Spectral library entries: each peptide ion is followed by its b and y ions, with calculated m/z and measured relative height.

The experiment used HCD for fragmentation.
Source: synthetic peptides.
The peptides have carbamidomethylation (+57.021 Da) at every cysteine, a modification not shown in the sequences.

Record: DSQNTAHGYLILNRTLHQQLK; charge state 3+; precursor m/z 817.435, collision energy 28
147.113: I = 1833 = y1,
260.197: I = 1146 = y2,
331.125: I = 1377 = b3,
388.255: I = 1226 = y3,
445.168: I = 1310 = b4,
546.215: I = 1670 = b5,
657.328: I = 1254 = b12^2,
738.954: I = 971 = y12^2,
754.311: I = 1526 = b7,
820.486: I = 996 = y13^2,
848.996: I = 6294 = y14^2,
899.466: I = 1124 = b16^2,
917.526: I = 10000 = y15^2,
953.044: I = 6094 = y16^2,
1032.025: I = 1880 = b18^2,
1060.590: I = 5356 = y18^2,
1096.054: I = 1671 = b19^2

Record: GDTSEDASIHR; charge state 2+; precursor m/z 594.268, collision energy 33
175.119: I = 7632 = y1,
312.178: I = 5122 = y2,
457.720: I = 4690 = y8^2,
508.244: I = 3794 = y9^2,
512.294: I = 2866 = y4,
583.331: I = 6914 = y5,
698.358: I = 10000 = y6,
827.401: I = 8179 = y7,
914.433: I = 7910 = y8

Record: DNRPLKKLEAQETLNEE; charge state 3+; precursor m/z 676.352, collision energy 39
148.060: I = 10000 = y1,
230.077: I = 710 = b2,
277.103: I = 1148 = y2,
386.178: I = 8062 = b3,
391.146: I = 830 = y3,
426.756: I = 1119 = b7^2,
483.298: I = 1123 = b8^2,
547.819: I = 1466 = b9^2,
583.338: I = 2705 = b10^2,
596.315: I = 4556 = b5,
647.367: I = 3645 = b11^2,
711.889: I = 2993 = b12^2,
724.410: I = 4290 = b6,
762.412: I = 3982 = b13^2,
818.954: I = 1548 = b14^2,
852.505: I = 1552 = b7,
875.976: I = 689 = b15^2,
965.589: I = 1210 = b8,
1094.632: I = 2122 = b9,
1165.669: I = 664 = b10

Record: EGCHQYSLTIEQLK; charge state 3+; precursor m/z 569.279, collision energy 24
147.113: I = 394 = y1,
187.071: I = 72 = b2,
260.197: I = 362 = y2,
315.695: I = 739 = y5^2,
366.219: I = 1748 = y6^2,
388.145: I = 329 = b6^2,
388.255: I = 559 = y3,
422.761: I = 501 = y7^2,
431.661: I = 953 = b7^2,
484.161: I = 112 = b4,
488.203: I = 531 = b8^2,
517.298: I = 4189 = y4,
538.727: I = 906 = b9^2,
595.269: I = 53 = b10^2,
612.219: I = 275 = b5,
630.382: I = 5312 = y5,
659.790: I = 81 = b11^2,
680.367: I = 87 = y11^2,
723.820: I = 80 = b12^2,
731.430: I = 10000 = y6,
760.382: I = 229 = y12^2,
775.283: I = 467 = b6,
780.362: I = 68 = b13^2,
788.893: I = 330 = y13^2,
844.514: I = 2346 = y7,
862.315: I = 1521 = b7,
931.546: I = 1031 = y8,
975.399: I = 754 = b8,
1076.447: I = 278 = b9,
1094.609: I = 97 = y9,
1189.531: I = 32 = b10

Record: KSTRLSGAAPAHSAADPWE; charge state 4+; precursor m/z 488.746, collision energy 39
148.060: I = 7344 = y1,
159.095: I = 10000 = b3^2,
334.140: I = 203 = y2,
393.219: I = 336 = b12^3,
401.233: I = 281 = b8^2,
422.230: I = 783 = b13^3,
431.193: I = 154 = y3,
436.751: I = 696 = b9^2,
445.909: I = 207 = b14^3,
469.588: I = 218 = b15^3,
485.277: I = 659 = b10^2,
507.930: I = 840 = b16^3,
520.796: I = 837 = b11^2,
589.325: I = 993 = b12^2,
632.841: I = 896 = b13^2,
668.360: I = 548 = b14^2,
703.879: I = 367 = b15^2,
761.392: I = 1661 = b16^2,
801.458: I = 405 = b8,
872.495: I = 1166 = b9,
1040.585: I = 939 = b11

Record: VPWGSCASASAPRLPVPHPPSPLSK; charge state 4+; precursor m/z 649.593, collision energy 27
147.113: I = 1644 = y1,
197.128: I = 2061 = b2,
234.145: I = 1207 = y2,
363.213: I = 10000 = y7^2,
383.208: I = 834 = b3,
444.282: I = 389 = y4,
480.269: I = 1074 = y9^2,
560.658: I = 324 = y16^3,
613.348: I = 488 = y18^3,
624.318: I = 3809 = b18^3,
628.366: I = 1973 = y6,
656.668: I = 590 = b19^3,
690.370: I = 959 = y20^3,
718.030: I = 795 = b21^3,
719.381: I = 1521 = y21^3,
720.856: I = 466 = b14^2,
725.419: I = 8481 = y7,
738.388: I = 4834 = y22^3,
750.381: I = 735 = b22^3,
758.329: I = 486 = b7,
761.449: I = 883 = y14^2,
769.383: I = 1326 = b15^2,
788.076: I = 1343 = b23^3,
800.414: I = 4697 = y23^3,
818.917: I = 4812 = b16^2,
832.765: I = 1081 = y24^3,
840.483: I = 798 = y16^2,
862.478: I = 462 = y8,
867.443: I = 771 = b17^2,
919.518: I = 819 = y18^2,
935.973: I = 2639 = b18^2,
955.036: I = 1023 = y19^2,
959.531: I = 468 = y9,
1035.052: I = 432 = y20^2,
1078.568: I = 557 = y21^2,
1107.078: I = 886 = y22^2

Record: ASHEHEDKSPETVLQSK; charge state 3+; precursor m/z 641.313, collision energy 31
147.113: I = 2583 = y1,
159.076: I = 503 = b2,
234.145: I = 3264 = y2,
296.135: I = 2380 = b3,
362.203: I = 767 = y3,
403.657: I = 522 = b7^2,
425.178: I = 2534 = b4,
451.253: I = 10000 = y8^2,
467.704: I = 4358 = b8^2,
475.287: I = 2659 = y4,
494.769: I = 1697 = y9^2,
511.220: I = 5903 = b9^2,
558.817: I = 489 = y10^2,
562.237: I = 757 = b5,
574.356: I = 1387 = y5,
616.330: I = 609 = y11^2,
624.268: I = 2010 = b11^2,
675.404: I = 4736 = y6,
691.279: I = 1552 = b6,
724.326: I = 706 = b13^2,
749.381: I = 2281 = y13^2,
804.446: I = 2437 = y7,
806.306: I = 3733 = b7,
813.902: I = 1719 = y14^2,
844.897: I = 587 = b15^2,
901.499: I = 8896 = y8,
934.401: I = 2888 = b8,
988.531: I = 2145 = y9,
1021.433: I = 1376 = b9

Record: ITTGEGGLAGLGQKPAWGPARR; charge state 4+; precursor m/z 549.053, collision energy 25
215.139: I = 2448 = b2,
373.208: I = 42 = b4,
408.563: I = 88 = y11^3,
446.258: I = 40 = y12^3,
455.754: I = 280 = y8^2,
465.265: I = 226 = y13^3,
488.944: I = 359 = y14^3,
502.251: I = 148 = b5,
519.801: I = 77 = y9^2,
526.639: I = 89 = y15^3,
545.646: I = 458 = y16^3,
564.653: I = 2334 = y17^3,
583.831: I = 122 = y10^2,
607.667: I = 946 = y18^3,
612.341: I = 845 = y11^2,
616.294: I = 64 = b7,
626.675: I = 3115 = y19^3,
660.357: I = 10000 = y20^3,
668.883: I = 195 = y12^2,
694.040: I = 2886 = y21^3,
697.394: I = 1525 = y13^2,
729.378: I = 93 = b8,
732.913: I = 1312 = y14^2,
789.455: I = 217 = y15^2,
800.415: I = 67 = b9,
817.966: I = 274 = y16^2,
846.476: I = 925 = y17^2,
910.998: I = 160 = y18^2,
939.508: I = 359 = y19^2

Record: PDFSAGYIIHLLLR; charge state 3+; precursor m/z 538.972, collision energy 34
175.119: I = 3540 = y1,
213.087: I = 8921 = b2,
288.203: I = 1353 = y2,
326.219: I = 4810 = y5^2,
360.155: I = 1456 = b3,
382.761: I = 1675 = y6^2,
401.287: I = 2844 = y3,
439.303: I = 1305 = y7^2,
514.371: I = 5479 = y4,
520.834: I = 1455 = y8^2,
549.345: I = 3154 = y9^2,
551.272: I = 1506 = b10^2,
584.864: I = 4473 = y10^2,
628.380: I = 5127 = y11^2,
651.430: I = 10000 = y5,
701.914: I = 2703 = y12^2,
738.309: I = 2717 = b7,
759.427: I = 2776 = y13^2,
764.514: I = 8130 = y6,
851.393: I = 1501 = b8,
877.598: I = 4624 = y7,
1040.661: I = 964 = y8,
1097.683: I = 2529 = y9,
1168.720: I = 1515 = y10,
1255.752: I = 1350 = y11